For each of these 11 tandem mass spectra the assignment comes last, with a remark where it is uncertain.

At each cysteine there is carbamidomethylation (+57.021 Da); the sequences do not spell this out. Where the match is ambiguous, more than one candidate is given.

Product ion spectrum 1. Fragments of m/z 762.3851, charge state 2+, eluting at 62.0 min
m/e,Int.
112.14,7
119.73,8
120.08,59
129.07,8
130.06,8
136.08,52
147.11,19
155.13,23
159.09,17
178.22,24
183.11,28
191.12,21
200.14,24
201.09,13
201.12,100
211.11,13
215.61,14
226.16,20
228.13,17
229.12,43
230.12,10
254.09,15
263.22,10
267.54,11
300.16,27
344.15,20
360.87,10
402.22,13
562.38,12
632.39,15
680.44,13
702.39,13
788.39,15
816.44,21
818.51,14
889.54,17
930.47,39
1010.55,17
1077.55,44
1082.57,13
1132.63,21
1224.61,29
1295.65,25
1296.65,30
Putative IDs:
* EVAFFNNFLTDAK[Label:13C(6)15N(2)], 99%
Theoretical neutral mass: 1522.7547 Da
Source protein: Serrate RNA effector molecule homolog (SRRT, Q9BXP5)
Precursor neutral mass: 1522.756 Da
Fragment ions: [(120.08, "immonium F"), (155.13, "y1"), (201.12, "a2"), (211.11, "b2-H2O"), (226.16, "y2"), (229.12, "b2"), (300.16, "b3"), (702.39, "y6"), (816.44, "y7"), (930.47, "y8"), (1077.55, "y9"), (1224.61, "y10"), (1295.65, "y11"), (1296.65, "y11 iso1")]

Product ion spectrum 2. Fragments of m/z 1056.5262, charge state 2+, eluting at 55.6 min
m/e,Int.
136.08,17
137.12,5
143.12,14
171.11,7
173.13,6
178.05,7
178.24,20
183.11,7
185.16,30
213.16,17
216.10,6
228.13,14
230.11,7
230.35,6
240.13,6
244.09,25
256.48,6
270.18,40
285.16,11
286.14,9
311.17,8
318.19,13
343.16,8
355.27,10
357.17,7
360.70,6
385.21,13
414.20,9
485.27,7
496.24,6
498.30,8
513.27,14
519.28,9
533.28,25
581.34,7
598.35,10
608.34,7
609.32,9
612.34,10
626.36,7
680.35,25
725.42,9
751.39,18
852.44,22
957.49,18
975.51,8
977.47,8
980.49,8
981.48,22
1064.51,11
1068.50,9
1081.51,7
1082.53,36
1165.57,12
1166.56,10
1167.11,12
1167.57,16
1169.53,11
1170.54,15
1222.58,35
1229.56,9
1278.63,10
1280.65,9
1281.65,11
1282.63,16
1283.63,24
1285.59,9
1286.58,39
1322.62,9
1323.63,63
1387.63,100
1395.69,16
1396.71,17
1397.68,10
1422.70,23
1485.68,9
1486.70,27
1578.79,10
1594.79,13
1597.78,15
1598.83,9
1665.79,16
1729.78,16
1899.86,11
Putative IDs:
* IVGLDQVTGM[Oxidation]TETAFGSAYK[Label:13C(6)15N(2)], 99%
Theoretical neutral mass: 2111.0336 Da
Source protein: Myosin-10 (MYH10, P35580)
Precursor neutral mass: 2111.038 Da
Fragment ions: [(136.08, "immonium Y"), (137.12, "y1-H2O"), (143.12, "internal GL-CO"), (171.11, "internal GL"), (185.16, "a2"), (213.16, "b2"), (216.10, "internal GSA"), (228.13, "internal QV"), (244.09, "internal DQ"), (270.18, "b3"), (286.14, "internal GLD"), (318.19, "y2"), (343.16, "internal DQV"), (357.17, "internal LDQ"), (385.21, "internal VGLD"), (414.20, "internal GLDQ"), (533.28, "y5"), (608.34, "b6-H2O"), (626.36, "b6"), (680.35, "y6"), (725.42, "b7"), (751.39, "y7"), (852.44, "y8"), (981.48, "y9"), (1064.51, "y10-H2O"), (1082.53, "y10"), (1222.58, "y12-CH4SO"), (1229.56, "y11"), (1286.58, "y12"), (1323.63, "y13-CH4SO"), (1387.63, "y13"), (1422.70, "y14-CH4SO"), (1486.70, "y14"), (1665.79, "y16-CH4SO"), (1729.78, "y16")]

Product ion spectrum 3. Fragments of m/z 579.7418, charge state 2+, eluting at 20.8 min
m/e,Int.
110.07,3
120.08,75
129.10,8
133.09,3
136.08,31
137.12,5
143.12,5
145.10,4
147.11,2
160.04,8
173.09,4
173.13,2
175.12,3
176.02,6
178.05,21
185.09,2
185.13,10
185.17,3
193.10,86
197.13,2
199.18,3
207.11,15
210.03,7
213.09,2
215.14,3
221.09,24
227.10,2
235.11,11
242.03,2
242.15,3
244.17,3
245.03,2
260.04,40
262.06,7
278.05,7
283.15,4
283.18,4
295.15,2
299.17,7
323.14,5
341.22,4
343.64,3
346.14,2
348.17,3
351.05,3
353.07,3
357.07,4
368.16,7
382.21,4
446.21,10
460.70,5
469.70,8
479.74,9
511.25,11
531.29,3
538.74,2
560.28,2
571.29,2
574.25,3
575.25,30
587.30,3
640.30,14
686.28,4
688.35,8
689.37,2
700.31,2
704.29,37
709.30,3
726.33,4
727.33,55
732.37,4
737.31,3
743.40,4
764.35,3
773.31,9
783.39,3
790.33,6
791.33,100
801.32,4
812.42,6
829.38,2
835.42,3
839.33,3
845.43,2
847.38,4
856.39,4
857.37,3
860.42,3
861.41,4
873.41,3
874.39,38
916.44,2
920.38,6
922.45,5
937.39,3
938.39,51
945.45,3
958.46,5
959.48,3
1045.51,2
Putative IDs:
* GYFSEEM[Oxidation]NR[Label:13C(6)15N(4)], 99%
Theoretical neutral mass: 1157.4687 Da
Source protein: Plectin (PLEC, Q15149)
Precursor neutral mass: 1157.469 Da
Fragment ions: [(120.08, "immonium F"), (136.08, "immonium Y"), (185.13, "y1"), (193.10, "a2"), (207.11, "internal FS-CO"), (221.09, "b2"), (235.11, "internal FS"), (299.17, "y2"), (343.64, "y5-H2O++"), (368.16, "b3"), (382.21, "y3-CH4SO"), (446.21, "y3"), (460.70, "y7-H2O++"), (469.70, "y7++"), (511.25, "y4-CH4SO"), (575.25, "y4"), (640.30, "y5-CH4SO"), (686.28, "y5-H2O"), (704.29, "y5"), (727.33, "y6-CH4SO"), (773.31, "y6-H2O"), (791.33, "y6"), (874.39, "y7-CH4SO"), (920.38, "y7-H2O"), (938.39, "y7")]

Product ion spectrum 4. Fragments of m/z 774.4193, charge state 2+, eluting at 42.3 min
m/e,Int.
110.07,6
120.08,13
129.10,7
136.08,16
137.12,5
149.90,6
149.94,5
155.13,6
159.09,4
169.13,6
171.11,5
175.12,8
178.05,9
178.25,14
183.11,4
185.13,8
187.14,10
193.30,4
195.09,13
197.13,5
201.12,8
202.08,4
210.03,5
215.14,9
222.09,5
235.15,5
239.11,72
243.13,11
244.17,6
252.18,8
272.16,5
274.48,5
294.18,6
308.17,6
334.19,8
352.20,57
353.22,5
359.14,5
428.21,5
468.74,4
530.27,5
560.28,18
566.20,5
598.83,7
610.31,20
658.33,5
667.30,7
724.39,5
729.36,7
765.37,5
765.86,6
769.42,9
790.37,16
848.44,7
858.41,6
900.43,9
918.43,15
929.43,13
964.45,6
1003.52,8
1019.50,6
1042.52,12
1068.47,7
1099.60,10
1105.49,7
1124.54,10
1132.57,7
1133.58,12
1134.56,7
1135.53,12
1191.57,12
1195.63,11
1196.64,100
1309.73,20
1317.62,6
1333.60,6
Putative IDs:
* THLPGFVEQAEALK[Label:13C(6)15N(2)], 60%
* none of these, 40%
Precursor neutral mass: 1546.824 Da
Fragment ions: [(110.07, "immonium H"), (120.08, "immonium F"), (137.12, "y1-H2O"), (155.13, "y1"), (239.11, "b2"), (334.19, "b3-H2O"), (352.20, "b3"), (598.83, "y11++"), (1099.60, "y10"), (1191.57, "b11-H2O"), (1196.64, "y11"), (1309.73, "y12")]

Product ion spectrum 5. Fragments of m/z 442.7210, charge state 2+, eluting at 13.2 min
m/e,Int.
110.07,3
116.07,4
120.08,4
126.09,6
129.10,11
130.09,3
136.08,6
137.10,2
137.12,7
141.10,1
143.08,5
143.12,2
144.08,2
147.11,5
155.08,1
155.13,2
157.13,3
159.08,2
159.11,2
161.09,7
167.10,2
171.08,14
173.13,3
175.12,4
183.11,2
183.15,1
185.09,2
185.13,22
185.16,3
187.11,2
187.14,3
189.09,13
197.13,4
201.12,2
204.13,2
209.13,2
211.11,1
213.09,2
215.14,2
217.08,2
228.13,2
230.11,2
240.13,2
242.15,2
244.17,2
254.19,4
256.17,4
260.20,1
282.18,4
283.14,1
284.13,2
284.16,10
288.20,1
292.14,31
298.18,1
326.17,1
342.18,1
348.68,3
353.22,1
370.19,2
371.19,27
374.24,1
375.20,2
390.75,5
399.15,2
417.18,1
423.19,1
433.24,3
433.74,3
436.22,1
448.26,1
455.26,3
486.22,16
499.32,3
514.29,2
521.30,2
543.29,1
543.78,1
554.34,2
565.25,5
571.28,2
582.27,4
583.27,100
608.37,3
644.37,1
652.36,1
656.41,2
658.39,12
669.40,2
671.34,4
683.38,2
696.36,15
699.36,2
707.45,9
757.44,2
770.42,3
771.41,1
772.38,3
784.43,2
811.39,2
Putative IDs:
* STLPDADR[Label:13C(6)15N(4)], 99%
Theoretical neutral mass: 883.4275 Da
Source protein: Alpha-actinin-4 (ACTN4, O43707)
Precursor neutral mass: 883.427 Da
Fragment ions: [(161.09, "a2"), (171.08, "b2-H2O"), (185.09, "internal PD-CO"), (185.13, "y1"), (187.14, "internal TL-CO"), (189.09, "b2"), (197.13, "internal TL-H2O"), (213.09, "internal PD"), (215.14, "internal TL"), (283.14, "y5-H2O++"), (284.13, "internal PDA"), (284.16, "b3-H2O"), (292.14, "y5++"), (326.17, "internal LPD"), (348.68, "y6++"), (371.19, "y3"), (399.15, "internal PDAD"), (486.22, "y4"), (583.27, "y5"), (696.36, "y6")]

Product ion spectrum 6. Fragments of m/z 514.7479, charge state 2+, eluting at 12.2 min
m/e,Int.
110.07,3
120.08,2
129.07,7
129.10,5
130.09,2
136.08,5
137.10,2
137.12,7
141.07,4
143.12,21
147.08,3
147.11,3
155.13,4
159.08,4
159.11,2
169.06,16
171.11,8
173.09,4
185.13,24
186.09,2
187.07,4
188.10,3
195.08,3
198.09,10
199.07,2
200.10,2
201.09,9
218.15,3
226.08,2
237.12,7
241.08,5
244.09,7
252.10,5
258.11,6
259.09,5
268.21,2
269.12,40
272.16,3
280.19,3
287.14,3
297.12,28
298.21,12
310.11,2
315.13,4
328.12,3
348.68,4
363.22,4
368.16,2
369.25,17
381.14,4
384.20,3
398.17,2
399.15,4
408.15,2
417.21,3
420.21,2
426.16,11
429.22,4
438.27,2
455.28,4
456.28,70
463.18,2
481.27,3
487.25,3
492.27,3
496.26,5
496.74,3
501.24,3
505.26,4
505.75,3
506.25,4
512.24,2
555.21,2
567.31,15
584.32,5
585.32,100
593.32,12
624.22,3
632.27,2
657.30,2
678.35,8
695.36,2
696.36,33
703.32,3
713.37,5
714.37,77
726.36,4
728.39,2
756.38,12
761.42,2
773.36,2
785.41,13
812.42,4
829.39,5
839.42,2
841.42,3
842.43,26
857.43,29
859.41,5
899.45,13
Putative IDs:
* EGGAEESAIR[Label:13C(6)15N(4)], 99%
Theoretical neutral mass: 1027.4810 Da
Source protein: Protein transport protein Sec24C (SEC24C, P53992)
Precursor neutral mass: 1027.481 Da
Fragment ions: [(129.07, "internal GA"), (159.08, "a2"), (169.06, "b2-H2O"), (173.09, "internal AE-CO"), (185.13, "y1"), (186.09, "internal GGA"), (187.07, "b2"), (201.09, "internal AE"), (226.08, "b3-H2O"), (241.08, "internal EE-H2O"), (244.09, "b3"), (258.11, "internal GAE"), (259.09, "internal EE"), (272.16, "internal SAI"), (287.14, "a4"), (297.12, "b4-H2O"), (298.21, "y2"), (315.13, "b4"), (348.68, "y6-H2O++"), (369.25, "y3"), (384.20, "y7-H2O++"), (426.16, "b5-H2O"), (456.28, "y4"), (505.75, "prec-H2O++"), (555.21, "b6-H2O"), (567.31, "y5-H2O"), (585.32, "y5"), (696.36, "y6-H2O"), (714.37, "y6"), (785.41, "y7"), (842.43, "y8"), (899.45, "y9")]

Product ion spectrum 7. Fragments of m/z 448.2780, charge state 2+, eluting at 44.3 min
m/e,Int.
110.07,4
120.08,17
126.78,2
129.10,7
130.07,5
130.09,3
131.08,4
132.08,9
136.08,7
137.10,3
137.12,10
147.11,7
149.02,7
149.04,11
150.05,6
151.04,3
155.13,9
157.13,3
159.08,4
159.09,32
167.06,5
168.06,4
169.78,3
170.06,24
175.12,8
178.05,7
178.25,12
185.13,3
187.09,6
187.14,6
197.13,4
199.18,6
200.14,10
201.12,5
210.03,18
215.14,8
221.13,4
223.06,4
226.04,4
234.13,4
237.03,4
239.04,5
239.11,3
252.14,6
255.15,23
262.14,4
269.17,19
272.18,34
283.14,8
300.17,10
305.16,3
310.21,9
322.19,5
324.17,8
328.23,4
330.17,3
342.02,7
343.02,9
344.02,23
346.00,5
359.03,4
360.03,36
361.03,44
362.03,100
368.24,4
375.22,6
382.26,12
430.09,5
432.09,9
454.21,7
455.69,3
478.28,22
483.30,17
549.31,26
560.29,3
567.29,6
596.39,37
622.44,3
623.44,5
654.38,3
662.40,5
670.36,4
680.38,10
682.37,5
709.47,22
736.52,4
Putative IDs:
* WLITLNK[Label:13C(6)15N(2)], 99%
Theoretical neutral mass: 894.5418 Da
Source protein: Eukaryotic translation initiation factor 4E (EIF4E, P06730)
Precursor neutral mass: 894.541 Da
Fragment ions: [(137.12, "y1-H2O"), (155.13, "y1"), (159.09, "immonium W"), (252.14, "y2-NH3"), (269.17, "y2"), (272.18, "a2"), (300.17, "b2"), (310.21, "internal LIT-H2O"), (328.23, "internal LIT"), (382.26, "y3"), (483.30, "y4"), (596.39, "y5"), (709.47, "y6")]

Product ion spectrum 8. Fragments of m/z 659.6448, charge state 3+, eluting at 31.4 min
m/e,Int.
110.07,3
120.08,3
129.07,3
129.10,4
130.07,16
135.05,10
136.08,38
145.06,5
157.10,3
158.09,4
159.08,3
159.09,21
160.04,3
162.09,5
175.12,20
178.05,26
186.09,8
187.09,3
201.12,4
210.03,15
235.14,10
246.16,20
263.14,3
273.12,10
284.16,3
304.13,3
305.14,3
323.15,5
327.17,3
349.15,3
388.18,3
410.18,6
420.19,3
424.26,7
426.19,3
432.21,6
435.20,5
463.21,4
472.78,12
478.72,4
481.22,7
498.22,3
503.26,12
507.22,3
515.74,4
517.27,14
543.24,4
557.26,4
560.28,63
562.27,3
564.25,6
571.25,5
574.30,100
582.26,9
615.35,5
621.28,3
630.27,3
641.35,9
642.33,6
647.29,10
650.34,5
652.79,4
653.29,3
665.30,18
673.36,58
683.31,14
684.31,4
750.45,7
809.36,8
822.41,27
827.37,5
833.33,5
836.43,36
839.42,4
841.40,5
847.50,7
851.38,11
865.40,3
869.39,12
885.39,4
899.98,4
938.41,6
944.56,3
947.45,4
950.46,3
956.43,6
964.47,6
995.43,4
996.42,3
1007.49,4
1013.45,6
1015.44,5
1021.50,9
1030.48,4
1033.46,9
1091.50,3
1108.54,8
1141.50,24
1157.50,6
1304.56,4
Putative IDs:
* NAHSATTWSGQYVGGAE[Methyl]AR, 85%
* none of these, 15%
Theoretical neutral mass: 1975.9137 Da
Source protein: Streptavidin (P22629)
Precursor neutral mass: 1975.913 Da
Fragment ions: [(110.07, "immonium H"), (129.07, "internal GA"), (129.10, "internal VG-CO"), (136.08, "immonium Y"), (145.06, "internal SG"), (157.10, "internal VG"), (158.09, "a2"), (159.08, "internal SA"), (159.09, "immonium W"), (175.12, "y1"), (186.09, "b2"), (235.14, "internal YV-CO"), (246.16, "y2"), (263.14, "internal YV"), (273.12, "internal SGQ"), (305.14, "b3-H2O"), (323.15, "b3"), (349.15, "internal GQY"), (410.18, "b4"), (426.19, "b8-H2O++"), (435.20, "b8++"), (463.21, "b5-H2O"), (478.72, "b9++"), (481.22, "b5"), (498.22, "b10-H2O++"), (507.22, "b10++"), (517.27, "y5"), (557.26, "y6-NH3"), (564.25, "b6-H2O"), (571.25, "b11++"), (574.30, "y6"), (582.26, "b6"), (652.79, "b12++"), (665.30, "b7-H2O"), (673.36, "y7"), (683.31, "b7"), (836.43, "y8"), (841.40, "a8"), (851.38, "b8-H2O"), (869.39, "b8"), (938.41, "b9-H2O"), (947.45, "y9-NH3"), (956.43, "b9"), (995.43, "b10-H2O"), (996.42, "b10-NH3"), (1013.45, "b10"), (1021.50, "y10"), (1108.54, "y11"), (1141.50, "b11"), (1304.56, "b12")]

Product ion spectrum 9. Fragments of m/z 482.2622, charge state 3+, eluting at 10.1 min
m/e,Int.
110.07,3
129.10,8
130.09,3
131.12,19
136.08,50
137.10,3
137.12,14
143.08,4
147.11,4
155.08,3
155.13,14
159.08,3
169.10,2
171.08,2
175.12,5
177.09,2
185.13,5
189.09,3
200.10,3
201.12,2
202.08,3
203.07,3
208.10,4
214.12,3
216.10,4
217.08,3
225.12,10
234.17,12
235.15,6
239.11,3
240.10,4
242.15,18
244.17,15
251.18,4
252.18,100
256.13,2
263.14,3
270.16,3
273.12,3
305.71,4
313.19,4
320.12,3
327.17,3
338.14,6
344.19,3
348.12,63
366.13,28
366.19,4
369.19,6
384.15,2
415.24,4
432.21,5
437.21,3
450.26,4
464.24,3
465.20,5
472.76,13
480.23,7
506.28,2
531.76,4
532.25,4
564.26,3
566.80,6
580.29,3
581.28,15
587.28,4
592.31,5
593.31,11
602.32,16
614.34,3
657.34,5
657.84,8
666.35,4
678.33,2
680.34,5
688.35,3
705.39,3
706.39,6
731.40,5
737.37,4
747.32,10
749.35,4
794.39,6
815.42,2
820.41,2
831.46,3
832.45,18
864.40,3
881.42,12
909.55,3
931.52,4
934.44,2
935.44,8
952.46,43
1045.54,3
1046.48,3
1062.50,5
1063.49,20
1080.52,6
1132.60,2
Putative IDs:
* LQASNVTNK[Label:13C(6)15N(2)]NDPK[Label:13C(6)15N(2)], 99%
Theoretical neutral mass: 1443.7653 Da
Source protein: RNA-binding protein Raly (RALY, Q9UKM9)
Precursor neutral mass: 1443.765 Da
Fragment ions: [(137.12, "y1-H2O"), (155.13, "y1"), (225.12, "b2-NH3"), (234.17, "y2-H2O"), (242.15, "b2"), (252.18, "y2"), (273.12, "internal ASN"), (313.19, "b3"), (366.19, "internal K[Label:13C(6)15N(2)]ND"), (480.23, "internal NK[Label:13C(6)15N(2)]ND"), (566.80, "y10++"), (593.31, "y11-H2O++"), (602.32, "y11++"), (657.34, "y12-H2O++"), (657.84, "y12-NH3++"), (666.35, "y12++"), (731.40, "y6"), (832.45, "y7"), (931.52, "y8"), (1132.60, "y10")]

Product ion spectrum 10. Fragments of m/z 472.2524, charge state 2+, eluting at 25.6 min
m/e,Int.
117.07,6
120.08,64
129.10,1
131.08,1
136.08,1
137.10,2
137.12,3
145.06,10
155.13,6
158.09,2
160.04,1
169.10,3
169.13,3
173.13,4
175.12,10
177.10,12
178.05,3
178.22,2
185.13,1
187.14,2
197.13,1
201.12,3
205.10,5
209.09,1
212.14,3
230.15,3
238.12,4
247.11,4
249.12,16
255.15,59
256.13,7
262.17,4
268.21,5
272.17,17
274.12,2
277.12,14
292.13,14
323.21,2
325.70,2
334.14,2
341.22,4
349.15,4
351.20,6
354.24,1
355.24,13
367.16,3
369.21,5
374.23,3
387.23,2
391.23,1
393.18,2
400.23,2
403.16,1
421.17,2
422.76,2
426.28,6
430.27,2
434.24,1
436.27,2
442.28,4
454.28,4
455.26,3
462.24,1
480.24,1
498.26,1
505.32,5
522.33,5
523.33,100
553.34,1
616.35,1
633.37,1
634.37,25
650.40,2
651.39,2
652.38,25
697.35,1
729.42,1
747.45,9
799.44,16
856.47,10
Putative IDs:
* SGFEPASLK[Label:13C(6)15N(2)], 99%
Theoretical neutral mass: 942.4902 Da
Source protein: Myosin-9 (MYH9, P35579)
Precursor neutral mass: 942.490 Da
Fragment ions: [(117.07, "a2"), (120.08, "immonium F"), (137.12, "y1-H2O"), (145.06, "b2"), (155.13, "y1"), (169.10, "internal PA"), (173.13, "internal SL-CO"), (177.10, "internal GF-CO"), (201.12, "internal SL"), (205.10, "internal GF"), (238.12, "internal PAS-H2O"), (249.12, "internal FE-CO"), (256.13, "internal PAS"), (262.17, "y5++"), (268.21, "y2"), (274.12, "b3-H2O"), (277.12, "internal FE"), (292.13, "b3"), (334.14, "internal GFE"), (355.24, "y3"), (369.21, "internal PASL"), (391.23, "y7-H2O++"), (393.18, "a4"), (400.23, "y7++"), (403.16, "b4-H2O"), (421.17, "b4"), (426.28, "y4"), (505.32, "y5-H2O"), (523.33, "y5"), (634.37, "y6-H2O"), (652.38, "y6"), (799.44, "y7"), (856.47, "y8")]

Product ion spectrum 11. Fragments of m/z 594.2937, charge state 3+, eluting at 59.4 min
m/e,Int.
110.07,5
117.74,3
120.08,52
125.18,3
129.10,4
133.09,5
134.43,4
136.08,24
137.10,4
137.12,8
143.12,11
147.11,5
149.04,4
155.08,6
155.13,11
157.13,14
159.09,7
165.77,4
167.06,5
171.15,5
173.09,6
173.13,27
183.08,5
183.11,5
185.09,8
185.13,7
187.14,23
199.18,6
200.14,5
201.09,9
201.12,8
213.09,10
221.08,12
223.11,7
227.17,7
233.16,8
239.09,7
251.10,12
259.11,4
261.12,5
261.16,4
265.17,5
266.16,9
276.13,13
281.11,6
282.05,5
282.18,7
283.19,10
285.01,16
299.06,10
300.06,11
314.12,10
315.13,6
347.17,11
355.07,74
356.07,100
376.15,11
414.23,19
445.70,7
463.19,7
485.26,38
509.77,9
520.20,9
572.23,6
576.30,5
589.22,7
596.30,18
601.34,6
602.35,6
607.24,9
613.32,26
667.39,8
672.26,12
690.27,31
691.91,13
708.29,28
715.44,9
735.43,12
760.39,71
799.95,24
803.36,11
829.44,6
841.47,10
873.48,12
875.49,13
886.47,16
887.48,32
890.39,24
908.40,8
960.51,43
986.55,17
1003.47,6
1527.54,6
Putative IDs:
* DPYSGSTISLFQAMQK[Label:13C(6)15N(2)], 99%
Theoretical neutral mass: 1779.8593 Da
Source protein: Plectin (PLEC, Q15149)
Precursor neutral mass: 1779.859 Da
Fragment ions: [(120.08, "immonium F"), (136.08, "immonium Y"), (137.12, "y1-H2O"), (155.13, "y1"), (185.09, "a2"), (213.09, "b2"), (265.17, "y2-H2O"), (266.16, "y2-NH3"), (283.19, "y2"), (347.17, "internal FQA"), (376.15, "b3"), (414.23, "y3"), (485.26, "y4"), (520.20, "b5"), (589.22, "b6-H2O"), (596.30, "y5-NH3"), (607.24, "b6"), (613.32, "y5"), (690.27, "b7-H2O"), (708.29, "b7"), (760.39, "y6"), (803.36, "b8-H2O"), (873.48, "y7"), (890.39, "b9-H2O"), (908.40, "b9"), (960.51, "y8"), (1003.47, "b10-H2O")]

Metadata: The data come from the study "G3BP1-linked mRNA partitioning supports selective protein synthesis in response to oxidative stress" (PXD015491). Material from Homo sapiens was analysed. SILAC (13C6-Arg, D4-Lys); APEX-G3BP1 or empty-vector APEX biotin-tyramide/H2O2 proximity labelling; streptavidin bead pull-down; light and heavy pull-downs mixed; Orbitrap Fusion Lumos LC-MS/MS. The sample: strain: PC-3; material: cells; extract: streptavidin pull-down of APEX-biotinylated proteins; silac mix: light empty-vector APEX control and heavy APEX-G3BP1. The proteins were cleaved with trypsin. MS/MS on Orbitrap Fusion Lumos, fragmentation by HCD.